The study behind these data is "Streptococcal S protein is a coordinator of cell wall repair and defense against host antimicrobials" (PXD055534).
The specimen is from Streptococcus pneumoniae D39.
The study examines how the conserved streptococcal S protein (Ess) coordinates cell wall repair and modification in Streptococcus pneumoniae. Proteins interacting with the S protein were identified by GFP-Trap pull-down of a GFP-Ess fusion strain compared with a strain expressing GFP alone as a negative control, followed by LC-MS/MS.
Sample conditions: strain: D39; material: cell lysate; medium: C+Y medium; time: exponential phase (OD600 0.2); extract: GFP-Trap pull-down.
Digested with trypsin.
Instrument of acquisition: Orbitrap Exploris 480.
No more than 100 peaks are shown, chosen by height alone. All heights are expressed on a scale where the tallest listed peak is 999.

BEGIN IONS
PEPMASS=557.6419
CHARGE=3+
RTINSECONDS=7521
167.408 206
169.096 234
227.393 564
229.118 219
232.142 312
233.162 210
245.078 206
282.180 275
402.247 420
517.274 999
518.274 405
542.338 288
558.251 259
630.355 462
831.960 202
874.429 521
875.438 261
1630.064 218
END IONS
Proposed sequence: AAPAIIFIDEIDAVGR (0.90)
Theoretical neutral mass: 1669.9039 Da
Error: -0.0 ppm
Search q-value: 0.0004
From protein: ATP-dependent zinc metalloprotease FtsH (ftsH, O69076)
Measured neutral mass: 1669.904 Da
Marked peaks: y5 at 517.274 | y8 at 874.429 | y6 at 630.355 | y4 at 402.247 | y5 isotope at 518.274 | y2 at 232.142 | int. PAIIF at 542.338 | int. PAI at 282.180 | y8 isotope at 875.438 | int. AP at 169.096 | int. ID at 229.118 | int. DE at 245.078